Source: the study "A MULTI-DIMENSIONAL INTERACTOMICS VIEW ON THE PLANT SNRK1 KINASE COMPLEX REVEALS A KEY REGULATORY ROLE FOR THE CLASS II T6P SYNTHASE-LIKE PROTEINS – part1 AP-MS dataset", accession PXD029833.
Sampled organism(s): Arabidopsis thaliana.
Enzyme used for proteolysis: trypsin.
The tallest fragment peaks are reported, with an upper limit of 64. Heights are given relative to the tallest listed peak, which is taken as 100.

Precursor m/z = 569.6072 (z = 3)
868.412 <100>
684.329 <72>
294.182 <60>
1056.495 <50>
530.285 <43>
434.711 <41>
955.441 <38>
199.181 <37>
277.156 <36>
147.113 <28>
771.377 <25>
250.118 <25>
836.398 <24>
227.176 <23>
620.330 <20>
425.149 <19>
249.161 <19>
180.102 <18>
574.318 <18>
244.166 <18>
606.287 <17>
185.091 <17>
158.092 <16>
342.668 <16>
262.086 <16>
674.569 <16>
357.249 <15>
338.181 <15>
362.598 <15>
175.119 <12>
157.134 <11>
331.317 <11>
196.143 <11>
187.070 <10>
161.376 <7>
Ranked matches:
  ILM(ox)NYTSPSPHDSTK (very strong)
Elemental formula: C73H115N19O26S
Monoisotopic mass: 1705.7981 Da
Intensity explained: 52%
Backbone bonds with an ion: 7 of 14
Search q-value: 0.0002
Labelled peaks: 147.113 [y1], 185.091 [internal-SP], 199.181 [a2], 227.176 [b2], 262.086 [internal-M(ox)N], 342.668 [y6++], 425.149 [internal-M(ox)NY], 434.711 [y8++], 684.329 [y6], 771.377 [y7], 868.412 [y8], 955.441 [y9], 1056.495 [y10]